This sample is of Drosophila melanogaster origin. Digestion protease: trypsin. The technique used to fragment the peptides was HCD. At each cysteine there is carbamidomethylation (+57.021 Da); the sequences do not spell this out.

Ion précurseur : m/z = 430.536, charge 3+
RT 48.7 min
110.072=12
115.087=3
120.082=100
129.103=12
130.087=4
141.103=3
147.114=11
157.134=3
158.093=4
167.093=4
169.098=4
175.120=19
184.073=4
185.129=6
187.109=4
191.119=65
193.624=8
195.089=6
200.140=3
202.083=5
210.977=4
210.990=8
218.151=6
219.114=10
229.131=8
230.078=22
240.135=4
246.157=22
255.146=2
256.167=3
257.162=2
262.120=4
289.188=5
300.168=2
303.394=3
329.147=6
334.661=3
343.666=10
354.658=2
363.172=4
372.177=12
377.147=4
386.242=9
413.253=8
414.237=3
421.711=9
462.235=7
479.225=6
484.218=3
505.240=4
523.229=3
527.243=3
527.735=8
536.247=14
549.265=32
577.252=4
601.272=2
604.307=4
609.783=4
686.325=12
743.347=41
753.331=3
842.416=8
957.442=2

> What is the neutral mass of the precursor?
1288.586 Da, obtained as 3 × (m/z − 1.00728).

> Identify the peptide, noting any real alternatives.
AFNDVGHSSEAR (prob. 99%)

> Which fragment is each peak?
mz,ion
175.120,y(1)
246.157,y(2)
462.235,y(4)
549.265,y(5)
686.325,y(6)
343.666,y(6)^2
743.347,y(7)
372.177,y(7)^2
842.416,y(8)
421.711,y(8)^2
957.442,y(9)
479.225,y(9)^2
536.247,y(10)^2
609.783,y(11)^2
219.114,b(2)
158.093,y(1)-NH3
229.131,y(2)-NH3
334.661,y(6)-H2O^2
363.172,y(7)-H2O^2
527.243,y(10)-H2O^2
527.735,y(10)-NH3^2
601.272,y(11)-NH3^2
191.119,a(2)
167.093,int(GH-CO)
195.089,int(GH)
202.083,int(ND-CO)
230.078,int(ND)
262.120,int(FN)
329.147,int(NDV)
377.147,int(FND)
110.072,immonium H
120.082,immonium F

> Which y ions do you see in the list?
y1, y2, y4, y5, y6, y7, y8, y9, y10 and y11.

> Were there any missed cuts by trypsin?
It has none.

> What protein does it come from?
Cytochrome b5 (CG3566-RB, D2NUJ7), residues 60 to 71 (other genes whose proteins hold it: 2).

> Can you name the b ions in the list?
b2.